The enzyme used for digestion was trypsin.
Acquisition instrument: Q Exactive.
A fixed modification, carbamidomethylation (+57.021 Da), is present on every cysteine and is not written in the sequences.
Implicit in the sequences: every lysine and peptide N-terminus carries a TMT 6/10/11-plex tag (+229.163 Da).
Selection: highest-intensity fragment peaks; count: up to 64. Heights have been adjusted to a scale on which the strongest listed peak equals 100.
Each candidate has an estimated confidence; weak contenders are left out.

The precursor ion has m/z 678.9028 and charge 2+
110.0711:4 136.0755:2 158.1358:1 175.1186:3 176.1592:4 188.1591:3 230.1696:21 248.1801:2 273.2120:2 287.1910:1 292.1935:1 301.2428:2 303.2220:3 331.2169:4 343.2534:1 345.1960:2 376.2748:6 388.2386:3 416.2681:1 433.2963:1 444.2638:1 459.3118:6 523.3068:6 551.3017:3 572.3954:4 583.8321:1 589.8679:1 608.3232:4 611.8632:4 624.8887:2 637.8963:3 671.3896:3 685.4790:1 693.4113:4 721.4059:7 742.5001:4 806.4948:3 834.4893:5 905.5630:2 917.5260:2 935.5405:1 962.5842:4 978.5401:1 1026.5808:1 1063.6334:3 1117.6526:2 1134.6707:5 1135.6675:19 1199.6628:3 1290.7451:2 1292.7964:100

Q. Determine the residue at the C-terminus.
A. The residue is lysine (K).

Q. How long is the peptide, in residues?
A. A total of 8 residues.

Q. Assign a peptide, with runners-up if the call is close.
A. TGYGLLM[+15.9949]K
Confidence: secure
Could also be: nothing close

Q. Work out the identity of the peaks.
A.
mz,ion
230.1696,intact tag
721.4059,b(5)
376.2748,y(1)
523.3068,y(2)
459.3118,y(2)-64
834.4893,b(6)
962.5842,y(7)-64
742.5001,y(5)-64
331.2169,b(1)
693.4113,a(5)
572.3954,y(3)-64
608.3232,b(4)
303.2220,a(1)
551.3017,b(3)
806.4948,y(5)
388.2386,b(2)
905.5630,y(6)-64
917.5260,b(7)-64
136.0755,Imm-Y
685.4790,y(4)-64
1026.5808,y(7)

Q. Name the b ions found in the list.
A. b1, b2, b3, b4, b5 and b6.

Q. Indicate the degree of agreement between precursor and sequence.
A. Theoretical m/z 678.9017; mass error +1.6 ppm.

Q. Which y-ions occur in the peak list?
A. y1, y2, y5 and y7.